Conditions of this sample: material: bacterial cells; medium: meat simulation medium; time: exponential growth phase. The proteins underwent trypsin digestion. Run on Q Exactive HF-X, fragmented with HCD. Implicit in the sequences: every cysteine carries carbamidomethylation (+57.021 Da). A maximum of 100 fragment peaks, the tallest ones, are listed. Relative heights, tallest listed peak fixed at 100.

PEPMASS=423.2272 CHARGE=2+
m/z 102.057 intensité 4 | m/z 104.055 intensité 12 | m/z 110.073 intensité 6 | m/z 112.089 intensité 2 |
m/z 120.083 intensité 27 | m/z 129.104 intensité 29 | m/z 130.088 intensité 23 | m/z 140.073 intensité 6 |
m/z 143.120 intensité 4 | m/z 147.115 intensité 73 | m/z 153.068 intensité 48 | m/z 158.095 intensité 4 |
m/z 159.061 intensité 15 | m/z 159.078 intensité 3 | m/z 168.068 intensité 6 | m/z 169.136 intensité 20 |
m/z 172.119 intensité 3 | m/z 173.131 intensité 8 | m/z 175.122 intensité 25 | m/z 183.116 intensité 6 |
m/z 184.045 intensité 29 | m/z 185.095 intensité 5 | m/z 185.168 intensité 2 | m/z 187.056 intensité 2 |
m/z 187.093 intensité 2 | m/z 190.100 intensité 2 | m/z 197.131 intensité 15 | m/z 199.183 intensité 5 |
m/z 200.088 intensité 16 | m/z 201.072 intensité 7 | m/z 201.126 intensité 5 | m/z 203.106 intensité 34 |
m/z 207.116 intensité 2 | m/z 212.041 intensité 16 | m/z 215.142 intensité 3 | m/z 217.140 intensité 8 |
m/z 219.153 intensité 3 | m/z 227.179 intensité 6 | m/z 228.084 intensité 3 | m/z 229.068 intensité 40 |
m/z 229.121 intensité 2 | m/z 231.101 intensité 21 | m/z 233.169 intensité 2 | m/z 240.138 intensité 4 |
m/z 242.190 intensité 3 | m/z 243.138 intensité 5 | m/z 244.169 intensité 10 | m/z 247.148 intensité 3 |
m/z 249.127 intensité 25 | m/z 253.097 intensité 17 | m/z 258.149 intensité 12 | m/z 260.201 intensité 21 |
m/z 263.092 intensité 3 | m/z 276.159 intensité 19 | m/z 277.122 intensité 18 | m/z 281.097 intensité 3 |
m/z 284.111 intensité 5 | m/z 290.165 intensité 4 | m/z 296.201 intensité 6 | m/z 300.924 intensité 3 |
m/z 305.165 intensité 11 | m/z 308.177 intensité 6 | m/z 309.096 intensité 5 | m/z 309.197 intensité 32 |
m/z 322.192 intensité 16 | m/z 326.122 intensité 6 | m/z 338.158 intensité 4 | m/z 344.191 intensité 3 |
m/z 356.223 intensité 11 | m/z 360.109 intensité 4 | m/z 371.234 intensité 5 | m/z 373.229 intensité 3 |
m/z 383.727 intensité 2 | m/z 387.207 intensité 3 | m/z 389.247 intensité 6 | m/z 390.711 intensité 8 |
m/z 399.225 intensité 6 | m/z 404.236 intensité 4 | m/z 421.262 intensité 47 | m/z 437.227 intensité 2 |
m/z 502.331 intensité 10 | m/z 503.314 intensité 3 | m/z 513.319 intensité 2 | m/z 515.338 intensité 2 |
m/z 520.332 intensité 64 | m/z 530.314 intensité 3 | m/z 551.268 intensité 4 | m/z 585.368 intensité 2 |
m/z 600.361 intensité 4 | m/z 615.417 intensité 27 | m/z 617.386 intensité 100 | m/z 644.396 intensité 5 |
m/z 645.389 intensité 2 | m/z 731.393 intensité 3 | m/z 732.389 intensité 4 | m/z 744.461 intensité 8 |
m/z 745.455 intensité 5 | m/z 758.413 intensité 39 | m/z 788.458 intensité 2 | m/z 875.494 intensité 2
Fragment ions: 175.12 y1, 322.19 y2, 421.26 y3, 520.33 y4, 617.39 y5, 309.20 y5(2+), 229.07 b2, 326.12 b3, 158.10 y1-17, 305.17 y2-17, 404.24 y3-17, 600.36 y5-17, 212.04 b2-17, 309.10 b3-17, 201.07 a2, 296.20 int(PVV), 104.06 M immonium, 112.09 R-17 immonium, 120.08 F immonium
Top hit: N(-nh3)MPVVFR [60%]